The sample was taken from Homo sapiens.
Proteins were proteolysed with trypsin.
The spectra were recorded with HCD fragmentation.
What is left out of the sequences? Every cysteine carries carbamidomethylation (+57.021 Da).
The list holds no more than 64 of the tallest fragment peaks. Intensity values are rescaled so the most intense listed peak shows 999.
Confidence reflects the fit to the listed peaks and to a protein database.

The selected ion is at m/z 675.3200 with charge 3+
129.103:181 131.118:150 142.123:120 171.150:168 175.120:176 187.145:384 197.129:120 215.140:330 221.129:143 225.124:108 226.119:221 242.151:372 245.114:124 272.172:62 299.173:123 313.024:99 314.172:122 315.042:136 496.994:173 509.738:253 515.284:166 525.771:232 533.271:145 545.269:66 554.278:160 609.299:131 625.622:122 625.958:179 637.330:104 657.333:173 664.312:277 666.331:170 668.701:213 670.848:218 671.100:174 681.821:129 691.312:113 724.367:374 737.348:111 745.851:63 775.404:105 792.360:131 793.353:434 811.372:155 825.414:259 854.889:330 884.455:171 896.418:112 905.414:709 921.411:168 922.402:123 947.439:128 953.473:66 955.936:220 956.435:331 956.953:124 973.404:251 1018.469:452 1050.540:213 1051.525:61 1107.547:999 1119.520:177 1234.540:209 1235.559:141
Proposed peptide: ITTSMQKDTPQEMEQTR - near certain
Mods: none
Formula: C81H138N24O32S2
Share of listed intensity explained: 41%
Observed mass: 2022.938 Da
Fragment assignments: [(175.120, "y1"), (187.145, "a2"), (197.129, "b2-H2O"), (215.140, "b2"), (509.738, "y8^2+"), (533.271, "y4"), (664.312, "y5"), (681.821, "y11^2+"), (737.348, "b13-H2O^2+"), (745.851, "y12^2+"), (793.353, "y6"), (811.372, "y13^2+"), (854.889, "y14^2+"), (896.418, "y15-H2O^2+"), (905.414, "y15^2+"), (921.411, "y7"), (955.936, "y16^2+"), (956.435, "y16^2+ isotope"), (1018.469, "y8"), (1119.520, "y9"), (1234.540, "y10")]